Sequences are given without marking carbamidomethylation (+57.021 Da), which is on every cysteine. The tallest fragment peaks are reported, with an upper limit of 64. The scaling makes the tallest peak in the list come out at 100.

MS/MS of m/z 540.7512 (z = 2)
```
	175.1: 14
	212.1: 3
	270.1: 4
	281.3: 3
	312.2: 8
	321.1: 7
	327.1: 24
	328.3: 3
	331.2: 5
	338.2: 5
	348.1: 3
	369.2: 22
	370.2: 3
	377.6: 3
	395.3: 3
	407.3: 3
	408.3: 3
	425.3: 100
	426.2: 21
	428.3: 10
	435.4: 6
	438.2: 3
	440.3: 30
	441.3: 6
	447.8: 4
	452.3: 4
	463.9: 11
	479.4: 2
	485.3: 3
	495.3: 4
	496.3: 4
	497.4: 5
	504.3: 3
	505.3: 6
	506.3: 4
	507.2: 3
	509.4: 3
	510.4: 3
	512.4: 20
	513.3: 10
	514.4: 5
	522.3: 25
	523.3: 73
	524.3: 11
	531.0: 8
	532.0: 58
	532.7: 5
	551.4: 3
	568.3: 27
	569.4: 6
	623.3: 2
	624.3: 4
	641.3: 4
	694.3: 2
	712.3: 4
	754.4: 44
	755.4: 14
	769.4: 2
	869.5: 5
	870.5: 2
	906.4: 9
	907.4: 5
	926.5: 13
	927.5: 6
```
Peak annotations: 175.1 y1+ | 312.2 y2+ | 369.2 y3+ | 440.3 y4+ | 568.3 y5+ | 754.4 y6+ | 869.5 y7+ | 926.5 y8+ | 463.9 y8++ | 512.4 y9++ | 212.1 b3+ | 327.1 b4+ | 641.3 b6+ | 712.3 b7+ | 769.4 b8+ | 906.4 b9+ | 551.4 y5-NH3+ | 623.3 b6-H2O+ | 624.3 b6-NH3+ | 694.3 b7-H2O+ | 485.3 a5+ | 532.0 precursor-H2O++ | 370.2 y3+ isotope | 441.3 y4+ isotope | 569.4 y5+ isotope | 755.4 y6+ isotope | 870.5 y7+ isotope | 907.4 b9+ isotope | 927.5 y8+ isotope
Interpretation: GPGDWQAGHR
Posterior probability: 99%
Close rivals: nothing close
Mass error: -1.7 ppm
Share of listed intensity explained: 49%
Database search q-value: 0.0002
Source protein: Uncharacterized protein Rv1836c (Rv1836c, P9WLQ9)
Protein's organism: Mycobacterium tuberculosis
Order taken from the database: none

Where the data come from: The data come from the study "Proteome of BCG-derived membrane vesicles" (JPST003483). Biological source: Mycobacterium tuberculosis variant bovis BCG. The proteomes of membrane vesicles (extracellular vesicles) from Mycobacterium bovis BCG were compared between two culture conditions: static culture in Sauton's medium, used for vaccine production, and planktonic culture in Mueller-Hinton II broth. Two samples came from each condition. Proteins were proteolysed with trypsin. Measurements were performed with LTQ Orbitrap Velos Pro as the instrument. Fragment masses are of low resolution, good to about 0.5 m/z.